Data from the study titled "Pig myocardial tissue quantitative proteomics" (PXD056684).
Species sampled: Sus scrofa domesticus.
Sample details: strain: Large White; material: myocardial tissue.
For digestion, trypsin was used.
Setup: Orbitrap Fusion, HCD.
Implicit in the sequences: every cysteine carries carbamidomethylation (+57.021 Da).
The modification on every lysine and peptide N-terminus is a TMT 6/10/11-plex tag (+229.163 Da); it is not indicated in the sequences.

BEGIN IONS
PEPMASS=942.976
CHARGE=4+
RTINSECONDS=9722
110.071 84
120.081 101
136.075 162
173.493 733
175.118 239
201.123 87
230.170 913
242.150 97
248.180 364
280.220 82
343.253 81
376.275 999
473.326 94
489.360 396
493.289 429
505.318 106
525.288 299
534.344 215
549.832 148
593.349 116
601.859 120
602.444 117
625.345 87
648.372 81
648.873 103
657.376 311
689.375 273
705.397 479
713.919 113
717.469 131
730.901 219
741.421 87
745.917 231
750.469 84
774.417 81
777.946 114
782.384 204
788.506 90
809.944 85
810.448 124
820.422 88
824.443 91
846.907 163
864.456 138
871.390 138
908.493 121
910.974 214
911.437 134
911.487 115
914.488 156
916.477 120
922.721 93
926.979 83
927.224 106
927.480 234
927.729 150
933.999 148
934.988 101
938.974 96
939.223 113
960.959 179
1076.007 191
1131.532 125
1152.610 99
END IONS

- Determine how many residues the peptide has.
  It contains 26 residues.

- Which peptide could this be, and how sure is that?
  KM[+15.9949]EADLSQLQTEVEEAVQECRN[+0.9840]AEEK (near certain, 98%)

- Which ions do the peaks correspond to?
  230.17 is tag ion | 376.28 is y1 | 505.32 is y2 | 525.29 is b5^2+ | 625.35 is b7^2+ | 689.38 is b8^2+ | 705.40 is y4 | 745.92 is b9^2+ | 782.38 is y11^2+ | 809.94 is b10^2+ | 810.45 is b10^2+ iso1 | 820.42 is y5 | 846.91 is y12^2+ | 916.48 is b12-NH3^2+ | 926.98 is prec-CH4SO^4+ | 927.22 is prec-CH4SO^4+ iso1 | 927.48 is prec-CH4SO^4+ iso2 | 927.73 is prec-CH4SO^4+ iso3 | 960.96 is y14^2+ | 1076.01 is y16^2+ | 1131.53 is y17-NH3^2+